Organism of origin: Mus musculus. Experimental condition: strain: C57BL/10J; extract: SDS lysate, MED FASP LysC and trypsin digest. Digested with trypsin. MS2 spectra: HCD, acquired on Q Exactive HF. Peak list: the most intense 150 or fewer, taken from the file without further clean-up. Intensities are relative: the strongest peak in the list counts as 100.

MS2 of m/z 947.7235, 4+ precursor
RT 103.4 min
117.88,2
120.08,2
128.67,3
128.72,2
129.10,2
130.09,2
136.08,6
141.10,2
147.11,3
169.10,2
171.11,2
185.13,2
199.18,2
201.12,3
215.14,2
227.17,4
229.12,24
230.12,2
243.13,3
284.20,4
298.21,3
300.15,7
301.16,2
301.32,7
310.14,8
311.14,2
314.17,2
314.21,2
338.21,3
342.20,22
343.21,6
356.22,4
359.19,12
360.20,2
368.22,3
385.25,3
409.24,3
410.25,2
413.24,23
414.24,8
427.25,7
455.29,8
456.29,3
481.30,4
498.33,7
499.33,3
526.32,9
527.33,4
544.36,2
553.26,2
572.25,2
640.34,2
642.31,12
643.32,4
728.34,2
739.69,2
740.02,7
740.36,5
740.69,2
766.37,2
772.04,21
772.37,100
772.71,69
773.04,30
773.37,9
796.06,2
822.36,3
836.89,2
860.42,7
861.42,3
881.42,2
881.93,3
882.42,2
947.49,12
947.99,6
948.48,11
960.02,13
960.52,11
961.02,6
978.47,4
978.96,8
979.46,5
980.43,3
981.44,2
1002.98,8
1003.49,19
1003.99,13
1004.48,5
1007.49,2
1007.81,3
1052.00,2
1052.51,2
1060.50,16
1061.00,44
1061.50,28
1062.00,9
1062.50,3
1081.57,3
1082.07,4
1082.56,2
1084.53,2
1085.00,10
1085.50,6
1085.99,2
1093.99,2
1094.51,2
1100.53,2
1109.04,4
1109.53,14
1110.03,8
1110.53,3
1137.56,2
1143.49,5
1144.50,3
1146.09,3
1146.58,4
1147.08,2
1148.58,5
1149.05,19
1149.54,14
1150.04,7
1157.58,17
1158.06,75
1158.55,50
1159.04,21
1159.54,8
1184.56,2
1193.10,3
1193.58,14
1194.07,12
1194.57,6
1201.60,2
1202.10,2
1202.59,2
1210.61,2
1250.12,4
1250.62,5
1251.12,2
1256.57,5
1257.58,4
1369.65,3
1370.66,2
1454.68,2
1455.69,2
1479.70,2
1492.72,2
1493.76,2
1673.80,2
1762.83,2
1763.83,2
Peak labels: 960.02: y16(2+); 960.52: y16(2+) 13C; 427.25: y10(3+); 136.08: immonium Y; 961.02: y16(2+) 13C2; 1256.57: b10; 1143.49: b9; 1146.58: y19(2+) 13C; 1257.58: b10 13C; 1082.07: y18(2+) 13C; 147.11: y1; 980.43: b8; 1081.57: y18(2+); 1144.50: b9 13C; 1369.65: b11; 1146.09: y19(2+); 1201.60: y20-NH3(2+); 1370.66: b11 13C; 1137.56: y19-NH3(2+); 1202.10: y20-NH3(2+) 13C; 981.44: b8 13C; 572.25: b9(2+); 1147.08: y19(2+) 13C2; 130.09: y1-NH3; 1082.56: y18(2+) 13C2; 640.34: y16(3+); 129.10: y1-H2O; 1479.70: b12-H2O; 544.36: y4; 1202.59: y20-NH3(2+) 13C2
Possible sequences:
1. SYIDRDTEYLLQENEPNLSLDQHLLEDLQRK [probable]
Calculated mass: 3786.8701 Da; Precursor mass error: -1.4 ppm; Share of listed intensity explained: 9%; Backbone bonds with an ion: 10 of 30; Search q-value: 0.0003; Protein: ATP-dependent DNA/RNA helicase DHX36 (Dhx36, B2RQS6); Residues: 153-183; Organism: Mus musculus; Neutral mass: 3786.865 Da; Residues whose order the peaks leave open: S1-E8, N14-E15, P16-D21, Q22-D27, L28-R30